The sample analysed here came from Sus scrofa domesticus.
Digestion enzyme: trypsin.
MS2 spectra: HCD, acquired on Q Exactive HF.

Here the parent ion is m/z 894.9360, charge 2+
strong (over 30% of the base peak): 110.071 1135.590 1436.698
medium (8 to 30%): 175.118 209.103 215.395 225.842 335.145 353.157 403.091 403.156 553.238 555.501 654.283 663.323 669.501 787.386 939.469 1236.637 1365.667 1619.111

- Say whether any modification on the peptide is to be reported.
  Negative.

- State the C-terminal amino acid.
  The residue is arginine (R).

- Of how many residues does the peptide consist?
  17 residues.

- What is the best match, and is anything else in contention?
  SQHAETPVYLGATAGMR, probability 99%

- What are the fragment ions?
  {"imm(H)": 110.07, "y(1)": 175.12, "int HA": 209.10, "b(3)-H2O": 335.15, "b(3)": 353.16, "b(5)": 553.24, "b(6)": 654.28, "y(7)": 663.32, "y(15)^2": 787.39, "y(9)": 939.47, "y(11)": 1135.59, "y(12)": 1236.64, "y(13)": 1365.67}

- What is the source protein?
  Ectonucleoside triphosphate diphosphohydrolase 1 (ENTPD1, Q9MYU4), residues 119 to 135; it is shared, with other genes numbering 7.